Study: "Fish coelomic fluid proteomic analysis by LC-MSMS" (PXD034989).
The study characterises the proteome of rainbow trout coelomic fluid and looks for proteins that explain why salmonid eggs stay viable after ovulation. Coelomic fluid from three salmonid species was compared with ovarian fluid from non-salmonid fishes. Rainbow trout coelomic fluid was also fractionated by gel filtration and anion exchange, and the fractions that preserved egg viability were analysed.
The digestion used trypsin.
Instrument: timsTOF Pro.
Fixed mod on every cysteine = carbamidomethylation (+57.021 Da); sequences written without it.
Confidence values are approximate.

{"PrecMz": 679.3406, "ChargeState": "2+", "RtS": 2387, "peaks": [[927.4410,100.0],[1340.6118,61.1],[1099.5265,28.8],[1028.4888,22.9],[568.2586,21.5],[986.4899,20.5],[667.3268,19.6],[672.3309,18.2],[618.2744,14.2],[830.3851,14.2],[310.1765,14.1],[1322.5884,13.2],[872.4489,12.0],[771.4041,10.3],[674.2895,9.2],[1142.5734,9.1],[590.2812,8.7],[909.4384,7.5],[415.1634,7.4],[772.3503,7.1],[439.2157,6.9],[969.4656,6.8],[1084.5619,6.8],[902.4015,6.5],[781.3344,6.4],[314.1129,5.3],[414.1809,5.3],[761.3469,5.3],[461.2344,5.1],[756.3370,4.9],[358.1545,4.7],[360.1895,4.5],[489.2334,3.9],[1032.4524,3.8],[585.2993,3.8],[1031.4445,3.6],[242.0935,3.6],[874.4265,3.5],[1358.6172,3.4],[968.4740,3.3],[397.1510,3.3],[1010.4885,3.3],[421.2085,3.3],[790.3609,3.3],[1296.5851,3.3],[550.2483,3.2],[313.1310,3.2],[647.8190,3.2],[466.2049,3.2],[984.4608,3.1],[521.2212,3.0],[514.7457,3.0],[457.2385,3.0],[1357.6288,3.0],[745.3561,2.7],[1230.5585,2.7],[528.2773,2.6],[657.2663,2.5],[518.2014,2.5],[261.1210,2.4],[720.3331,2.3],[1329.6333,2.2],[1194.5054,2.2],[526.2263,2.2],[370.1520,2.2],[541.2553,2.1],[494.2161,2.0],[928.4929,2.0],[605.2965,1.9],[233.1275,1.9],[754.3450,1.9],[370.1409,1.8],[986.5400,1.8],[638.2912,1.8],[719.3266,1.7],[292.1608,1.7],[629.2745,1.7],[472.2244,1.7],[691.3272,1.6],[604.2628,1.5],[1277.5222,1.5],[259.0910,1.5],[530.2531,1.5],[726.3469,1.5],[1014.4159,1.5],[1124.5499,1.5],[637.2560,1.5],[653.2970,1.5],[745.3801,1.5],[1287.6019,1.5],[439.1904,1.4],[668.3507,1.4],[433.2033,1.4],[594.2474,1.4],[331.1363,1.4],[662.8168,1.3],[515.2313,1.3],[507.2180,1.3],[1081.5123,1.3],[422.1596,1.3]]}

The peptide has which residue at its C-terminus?
K = lysine.

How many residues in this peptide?
Residue count: 13.

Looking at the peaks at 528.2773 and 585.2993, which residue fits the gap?
Gap of 57.0220 observed, consistent with residue mass 57.0215 for glycine (G).

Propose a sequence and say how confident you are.
NTGVNTVSGAYFK
Reliability: 99%

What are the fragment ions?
{"457.2385": "y3", "528.2773": "y4", "585.2993": "y5", "672.3309": "y6", "756.3370": "b8-NH3", "771.4041": "y7", "830.3851": "b9", "872.4489": "y8", "968.4740": "y9-H2O", "969.4656": "y9-NH3", "986.4899": "y9", "1124.5499": "y11-H2O", "1142.5734": "y11"}
Apparently also in the isolation window: QMATPYVEEYK (2+), giving y2 310.1765, y3 439.2157, y4 568.2586, y5 667.3268, y7 927.4410, y8 1028.4888, y9 1099.5265, y10 1230.5585